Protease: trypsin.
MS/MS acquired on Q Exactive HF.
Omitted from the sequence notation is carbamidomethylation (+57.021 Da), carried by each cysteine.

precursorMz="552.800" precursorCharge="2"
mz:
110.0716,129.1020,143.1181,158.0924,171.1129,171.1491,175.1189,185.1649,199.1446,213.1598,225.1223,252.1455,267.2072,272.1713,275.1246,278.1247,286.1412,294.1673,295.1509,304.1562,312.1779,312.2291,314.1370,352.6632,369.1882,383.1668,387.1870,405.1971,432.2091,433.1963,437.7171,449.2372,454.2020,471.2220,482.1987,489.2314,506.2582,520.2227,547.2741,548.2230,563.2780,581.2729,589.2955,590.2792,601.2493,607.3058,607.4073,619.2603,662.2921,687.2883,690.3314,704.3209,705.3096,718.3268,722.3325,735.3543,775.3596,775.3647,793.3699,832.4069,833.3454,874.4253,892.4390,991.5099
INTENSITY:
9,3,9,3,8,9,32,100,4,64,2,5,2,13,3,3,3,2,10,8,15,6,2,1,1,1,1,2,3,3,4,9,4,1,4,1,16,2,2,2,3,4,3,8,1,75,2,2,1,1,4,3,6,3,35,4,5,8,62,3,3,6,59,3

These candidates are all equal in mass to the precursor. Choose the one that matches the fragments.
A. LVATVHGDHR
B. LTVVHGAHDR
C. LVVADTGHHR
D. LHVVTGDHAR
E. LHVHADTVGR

C - LVVADTGHHR. The b and y ions that match come to 5 for A, 2 for B, 12 for C, 2 for D and 3 for E.

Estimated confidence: 99%
Identified fragments: 110.07 imm(H); 143.12 internal-VA-CO; 158.09 y1-NH3; 171.11 internal-VA; 171.15 internal-VV-CO; 175.12 y1; 185.16 a2; 199.14 internal-VV; 213.16 b2; 275.12 internal-HH; 286.14 internal-VAD; 294.17 y2-H2O; 295.15 y2-NH3; 304.16 y5²⁺; 312.18 y2; 312.23 b3; 352.66 y6-H2O²⁺; 387.19 internal-VADT; 432.21 y3-NH3; 433.20 internal-TGHH; 437.72 y8-H2O²⁺; 449.24 y3; 489.23 y4-NH3; 506.26 y4; 589.30 y5-H2O; 590.28 y5-NH3; 607.31 y5; 704.32 y6-H2O; 705.31 y6-NH3; 722.33 y6; 775.36 y7-H2O; 793.37 y7; 874.43 y8-H2O; 892.44 y8; 991.51 y9